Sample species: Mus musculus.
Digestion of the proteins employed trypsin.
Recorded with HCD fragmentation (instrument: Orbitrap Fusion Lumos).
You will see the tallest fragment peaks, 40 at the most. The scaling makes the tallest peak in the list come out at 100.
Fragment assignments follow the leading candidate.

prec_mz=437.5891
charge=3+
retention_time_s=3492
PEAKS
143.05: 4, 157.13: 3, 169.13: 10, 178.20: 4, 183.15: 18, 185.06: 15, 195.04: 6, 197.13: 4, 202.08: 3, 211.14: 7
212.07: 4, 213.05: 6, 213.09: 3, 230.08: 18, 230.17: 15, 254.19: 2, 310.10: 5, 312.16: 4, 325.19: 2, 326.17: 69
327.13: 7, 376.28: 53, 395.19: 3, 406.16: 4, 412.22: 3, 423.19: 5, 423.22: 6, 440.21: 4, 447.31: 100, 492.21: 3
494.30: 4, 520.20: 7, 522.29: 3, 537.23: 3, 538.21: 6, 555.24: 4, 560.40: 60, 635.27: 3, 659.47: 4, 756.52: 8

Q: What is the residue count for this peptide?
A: 10 residues in total.

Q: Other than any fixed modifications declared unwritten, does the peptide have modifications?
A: Yes. Reportable: a TMT 6/10/11-plex tag on K10.

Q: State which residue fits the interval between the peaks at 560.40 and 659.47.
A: The two peaks differ by 99.07; this matches valine (V), residue mass 99.07.

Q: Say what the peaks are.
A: y1+ at 376.28 | y2+ at 447.31 | y3+ at 560.40 | y4+ at 659.47 | y5+ at 756.52 | b2+ at 230.08 | b3+ at 327.13 | b4+ at 440.21 | b5+ at 555.24 | b2-H2O+ at 212.07 | b2-NH3+ at 213.05 | b3-NH3+ at 310.10 | b4-NH3+ at 423.19 | b5-H2O+ at 537.23 | b5-NH3+ at 538.21 | b6-NH3+ at 635.27 | a2+ at 202.08 | a4+ at 412.22 | int PV-CO at 169.13 | int PL-CO at 183.15 | int PV at 197.13 | int PL at 211.14 | int DP at 213.09 | int DPV at 312.16 | int NPL at 325.19 | int PLD at 326.17 | int PLDP at 423.22 | int PLDPV at 522.29 | tag ion at 230.17

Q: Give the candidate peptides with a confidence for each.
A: DNPLDPVLAK[TMT6plex] (confidence 99%)

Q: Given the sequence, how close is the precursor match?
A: A theoretical m/z of 437.5888 puts the error at +0.8 ppm.

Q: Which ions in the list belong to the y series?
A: y1, y2, y3, y4 and y5.

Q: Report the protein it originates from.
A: Leucine-rich repeat-containing protein 59 (Lrrc59, Q922Q8), residues 117 to 126.

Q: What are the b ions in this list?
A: b2, b3, b4 and b5.